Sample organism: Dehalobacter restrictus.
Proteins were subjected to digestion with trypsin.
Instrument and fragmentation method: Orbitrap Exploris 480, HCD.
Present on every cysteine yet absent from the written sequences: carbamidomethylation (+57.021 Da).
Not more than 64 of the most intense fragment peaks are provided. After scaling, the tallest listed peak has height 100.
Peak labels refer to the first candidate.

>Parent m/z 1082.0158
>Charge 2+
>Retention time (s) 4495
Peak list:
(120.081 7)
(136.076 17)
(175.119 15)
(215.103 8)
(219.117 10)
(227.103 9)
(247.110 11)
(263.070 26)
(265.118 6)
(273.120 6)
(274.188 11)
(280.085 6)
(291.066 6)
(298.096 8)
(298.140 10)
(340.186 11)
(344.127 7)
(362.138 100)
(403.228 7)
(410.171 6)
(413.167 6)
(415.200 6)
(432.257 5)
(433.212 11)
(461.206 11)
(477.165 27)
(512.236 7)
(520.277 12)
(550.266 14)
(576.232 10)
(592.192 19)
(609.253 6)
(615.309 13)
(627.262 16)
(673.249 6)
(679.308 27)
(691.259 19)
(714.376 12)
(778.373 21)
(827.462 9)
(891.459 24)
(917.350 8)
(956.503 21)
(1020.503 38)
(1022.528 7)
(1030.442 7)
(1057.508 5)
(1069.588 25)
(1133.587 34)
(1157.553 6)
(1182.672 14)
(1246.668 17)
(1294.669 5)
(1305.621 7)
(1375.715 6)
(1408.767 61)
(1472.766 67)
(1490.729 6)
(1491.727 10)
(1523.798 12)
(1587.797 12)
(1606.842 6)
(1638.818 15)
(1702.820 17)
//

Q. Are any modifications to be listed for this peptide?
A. Yes. Modification(s): oxidation on M3 and oxidation on M15.

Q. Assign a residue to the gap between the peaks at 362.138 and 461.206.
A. The observed gap, 99.068, agrees with the residue mass of valine (V), 99.068.

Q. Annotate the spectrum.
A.
175.119	y1
215.103	b2
219.117	int. M[Oxidation]V-CO
227.103	int. PE
247.110	int. M[Oxidation]V
263.070	int. DM[Oxidation]
274.188	y2
298.140	b3-CH4SO
340.186	int. PEL
344.127	b3-H2O
362.138	b3
403.228	y3
433.212	a4
461.206	b4
477.165	int. DM[Oxidation]VD
512.236	b5-CH4SO
550.266	y4
576.232	b5
615.309	y5-CH4SO
627.262	b6-CH4SO
673.249	b6-H2O
679.308	y5
691.259	b6
714.376	y6-CH4SO
778.373	y6
827.462	y7-CH4SO
891.459	y7
917.350	b8
956.503	y8-CH4SO
1020.503	y8
1030.442	b9
1069.588	y9-CH4SO
1133.587	y9
1182.672	y10-CH4SO
1246.668	y10
1375.715	y11
1408.767	y12-CH4SO
1472.766	y12
1523.798	y13-CH4SO
1587.797	y13
1638.818	y14-CH4SO
1702.820	y14

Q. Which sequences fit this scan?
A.
  VDM[Oxidation]VDDPELLELVEM[Oxidation]EVR, high, 99%